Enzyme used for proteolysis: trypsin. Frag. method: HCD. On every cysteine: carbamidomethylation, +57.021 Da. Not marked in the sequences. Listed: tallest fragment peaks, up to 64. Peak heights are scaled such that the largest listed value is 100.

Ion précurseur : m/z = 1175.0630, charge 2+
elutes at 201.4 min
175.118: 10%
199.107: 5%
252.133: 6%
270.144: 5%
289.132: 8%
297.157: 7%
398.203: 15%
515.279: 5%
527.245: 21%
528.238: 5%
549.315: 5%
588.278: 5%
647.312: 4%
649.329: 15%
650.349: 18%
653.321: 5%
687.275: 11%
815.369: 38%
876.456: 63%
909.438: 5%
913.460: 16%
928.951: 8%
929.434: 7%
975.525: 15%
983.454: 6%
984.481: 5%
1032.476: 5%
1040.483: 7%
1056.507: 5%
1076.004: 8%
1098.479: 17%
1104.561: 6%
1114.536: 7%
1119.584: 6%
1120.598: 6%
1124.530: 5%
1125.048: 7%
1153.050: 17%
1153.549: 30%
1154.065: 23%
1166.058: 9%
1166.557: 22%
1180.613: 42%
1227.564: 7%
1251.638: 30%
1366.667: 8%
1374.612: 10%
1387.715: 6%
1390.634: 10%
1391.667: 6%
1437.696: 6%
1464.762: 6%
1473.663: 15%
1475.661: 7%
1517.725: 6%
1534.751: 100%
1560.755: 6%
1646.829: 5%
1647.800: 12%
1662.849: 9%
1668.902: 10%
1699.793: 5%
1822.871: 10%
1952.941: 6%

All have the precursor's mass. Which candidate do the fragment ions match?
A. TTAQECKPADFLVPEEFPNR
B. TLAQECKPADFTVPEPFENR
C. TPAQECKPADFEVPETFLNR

Candidate C.

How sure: 0.99
Assignments:
y1	175.118
b2	199.107
b3-H2O	252.133
b3	270.144
internal CK	289.132
internal PAQ	297.157
b4	398.203
b5	527.245
y4	549.315
b6	687.275
b7	815.369
y7	876.456
y8	975.525
b9	983.454
y17 2+	1040.483
y18 2+	1076.004
b10	1098.479
y9	1104.561
y19 2+	1124.530
precursor-H2O 2+	1166.058
precursor-NH3 2+	1166.557
y10	1251.638
y11	1366.667
b12	1374.612
y12	1437.696
b13	1473.663
y13-NH3	1517.725
y13	1534.751
y14	1662.849
y15	1822.871